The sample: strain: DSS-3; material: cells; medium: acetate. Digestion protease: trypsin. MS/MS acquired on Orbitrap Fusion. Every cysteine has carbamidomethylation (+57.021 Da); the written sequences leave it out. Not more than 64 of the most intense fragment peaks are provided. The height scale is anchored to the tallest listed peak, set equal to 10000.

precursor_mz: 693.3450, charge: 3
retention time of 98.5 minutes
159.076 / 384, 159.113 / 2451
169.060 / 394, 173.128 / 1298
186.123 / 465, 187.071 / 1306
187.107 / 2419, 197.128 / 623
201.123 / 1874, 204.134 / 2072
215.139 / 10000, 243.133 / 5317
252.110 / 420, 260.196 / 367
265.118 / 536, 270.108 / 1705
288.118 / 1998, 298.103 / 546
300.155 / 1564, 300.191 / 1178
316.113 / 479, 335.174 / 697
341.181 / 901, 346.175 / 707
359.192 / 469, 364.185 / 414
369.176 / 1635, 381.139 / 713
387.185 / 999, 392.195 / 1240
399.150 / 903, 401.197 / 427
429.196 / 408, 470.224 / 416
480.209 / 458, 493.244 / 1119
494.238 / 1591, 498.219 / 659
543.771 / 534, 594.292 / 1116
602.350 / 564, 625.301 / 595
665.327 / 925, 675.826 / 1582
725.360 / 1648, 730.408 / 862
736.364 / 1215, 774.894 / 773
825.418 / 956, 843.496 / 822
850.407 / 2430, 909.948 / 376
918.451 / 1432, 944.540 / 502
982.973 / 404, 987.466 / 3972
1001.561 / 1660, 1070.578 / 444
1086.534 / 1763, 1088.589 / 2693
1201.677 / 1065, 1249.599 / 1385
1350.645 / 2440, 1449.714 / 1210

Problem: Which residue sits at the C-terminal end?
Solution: Lysine [K].

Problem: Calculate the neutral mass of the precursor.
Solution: 2077.013 Da = 3 × (m/z − 1.00728).

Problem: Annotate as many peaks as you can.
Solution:
204.134,y2 +GK
335.174,y3 +M
392.195,y4 +G
493.244,y5 +T
594.292,y6 +T
665.327,y7 +A
736.364,y8 +A
850.407,y9 +N
987.466,y10 +H
494.238,y10 2+
1086.534,y11 +V
543.771,y11 2+
1249.599,y12 +Y
625.301,y12 2+
1350.645,y13 +T
675.826,y13 2+
1449.714,y14 +V
725.360,y14 2+
774.894,y15 2+ +V
825.418,y16 2+ +T
918.451,y18 2+ +GE
982.973,y19 2+ +E
243.133,b2 +LE
300.155,b3 +G
429.196,b4 +E
186.123,y2-H2O
187.107,y2-NH3
215.139,a2
159.076,int(TG)
169.060,int(EG-H2O)
173.128,int(TV-CO)
187.071,int(EG)
201.123,int(TV)
252.110,int(HN)
265.118,int(TY)
270.108,int(GET-H2O)
288.118,int(GET)
298.103,int(EGE-H2O)
300.191,int(TVV)
316.113,int(EGE)
346.175,int(VTY-H2O)
364.185,int(VTY)
387.185,int(GETV)

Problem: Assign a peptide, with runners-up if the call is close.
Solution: {"LEGETVVTYVHNAATTGMGK": "99%"}